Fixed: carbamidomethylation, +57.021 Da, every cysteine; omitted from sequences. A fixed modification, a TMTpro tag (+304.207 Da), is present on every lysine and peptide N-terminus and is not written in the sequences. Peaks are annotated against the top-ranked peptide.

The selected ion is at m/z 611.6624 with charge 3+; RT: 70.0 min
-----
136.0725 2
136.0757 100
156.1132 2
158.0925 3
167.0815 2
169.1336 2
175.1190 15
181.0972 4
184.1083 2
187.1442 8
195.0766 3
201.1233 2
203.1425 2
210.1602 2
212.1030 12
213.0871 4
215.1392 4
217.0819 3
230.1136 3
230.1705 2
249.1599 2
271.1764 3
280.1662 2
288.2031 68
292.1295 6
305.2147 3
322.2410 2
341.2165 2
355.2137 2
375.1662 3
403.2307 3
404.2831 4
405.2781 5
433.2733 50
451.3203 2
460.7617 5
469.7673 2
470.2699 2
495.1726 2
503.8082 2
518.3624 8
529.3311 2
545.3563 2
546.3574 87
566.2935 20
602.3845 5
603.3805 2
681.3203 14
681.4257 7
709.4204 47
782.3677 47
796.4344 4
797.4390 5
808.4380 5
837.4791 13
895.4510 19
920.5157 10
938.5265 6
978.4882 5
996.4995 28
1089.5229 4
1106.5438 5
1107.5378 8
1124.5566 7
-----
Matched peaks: Imm-Y (136.0757); y1-NH3 (158.0925); y1 (175.1190); internal TL-CO (187.1442); internal QT-H2O (212.1030); internal TL (215.1392); internal TD (217.0819); internal QT (230.1136); y2-NH3 (271.1764); y2 (288.2031); internal YQ (292.1295); tag ion (305.2147); y3 (403.2307); a1 (405.2781); b1 (433.2733); internal TDYD (495.1726); a2 (518.3624); b2-NH3 (529.3311); b2 (546.3574); y4 (566.2935); y5 (681.3203); a3 (681.4257); b3 (709.4204); y6 (782.3677); b4 (837.4791); y7 (895.4510); b5-H2O (920.5157); b5 (938.5265); y8-H2O (978.4882); y8 (996.4995); y9-H2O (1106.5438); y9-NH3 (1107.5378); y9 (1124.5566)
Possible identities:
- QLYQTLTDYDIR (prob. 0.99)
Modifications: only the fixed ones; Formula: C76[13C]7H130N18[15N]2O26; Calculated monoisotopic mass: 1831.9641 Da; Precursor mass error: +0.7 ppm; Matched intensity: 88%; Bond coverage: 11 of 11; Protein: Casein kinase II subunit alpha (Csnk2a1, Q60737); Protein positions: 123-134; Species: Mus musculus; Observed mass: 1831.965 Da

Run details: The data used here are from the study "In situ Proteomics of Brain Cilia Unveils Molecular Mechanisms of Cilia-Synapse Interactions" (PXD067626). The material is from Mus musculus. Sample details: extract: streptavidin-enriched biotinylated proteins; fraction: fraction 6. Protease used: trypsin. Fragmentation was done with HCD.